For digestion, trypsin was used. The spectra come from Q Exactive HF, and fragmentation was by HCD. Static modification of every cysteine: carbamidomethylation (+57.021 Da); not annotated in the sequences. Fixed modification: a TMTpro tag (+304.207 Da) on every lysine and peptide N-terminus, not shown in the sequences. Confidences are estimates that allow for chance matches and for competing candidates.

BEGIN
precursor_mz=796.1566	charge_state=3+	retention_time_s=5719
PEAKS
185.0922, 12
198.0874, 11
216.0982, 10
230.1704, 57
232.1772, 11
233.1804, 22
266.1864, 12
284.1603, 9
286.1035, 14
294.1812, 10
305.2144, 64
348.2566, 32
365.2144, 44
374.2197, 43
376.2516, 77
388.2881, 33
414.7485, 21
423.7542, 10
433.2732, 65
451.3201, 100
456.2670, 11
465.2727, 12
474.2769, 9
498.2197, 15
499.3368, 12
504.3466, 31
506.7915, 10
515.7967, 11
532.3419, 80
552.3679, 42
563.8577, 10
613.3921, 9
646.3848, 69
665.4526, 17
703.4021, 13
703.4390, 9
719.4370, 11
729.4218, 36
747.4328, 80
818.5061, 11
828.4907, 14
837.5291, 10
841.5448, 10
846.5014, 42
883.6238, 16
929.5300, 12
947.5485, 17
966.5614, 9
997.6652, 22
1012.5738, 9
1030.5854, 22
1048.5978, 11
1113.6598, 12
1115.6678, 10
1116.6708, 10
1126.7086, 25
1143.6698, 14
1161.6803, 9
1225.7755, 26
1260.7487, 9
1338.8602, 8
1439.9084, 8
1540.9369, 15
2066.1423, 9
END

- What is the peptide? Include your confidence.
  AGVNTVTTLVENKK
Chance of being right: 99%
Runners-up: none

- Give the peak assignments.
  internal NT-H2O: 198.0874
internal NT: 216.0982
tag ion: 305.2144
a1: 348.2566
b1: 376.2516
b2: 433.2732
y1: 451.3201
y3^2: 499.3368
a3: 504.3466
b3: 532.3419
y4^2: 563.8577
y5^2: 613.3921
b4: 646.3848
a5: 719.4370
b5-H2O: 729.4218
b5: 747.4328
a6: 818.5061
b6-H2O: 828.4907
b6: 846.5014
y2: 883.6238
b7-H2O: 929.5300
b7: 947.5485
y3: 997.6652
b8-H2O: 1030.5854
b8: 1048.5978
y4: 1126.7086
b9-H2O: 1143.6698
b9: 1161.6803
y5: 1225.7755
b10: 1260.7487
y6: 1338.8602
y7: 1439.9084

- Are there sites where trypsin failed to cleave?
  No cut occurred after K13, so the count is 1.

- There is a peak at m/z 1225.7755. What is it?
  m/z 1225.7755 corresponds to y5, i.e. the last 5 residues (VENKK), charge 1+.

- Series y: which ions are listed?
  y1, y2, y3, y4, y5, y6 and y7.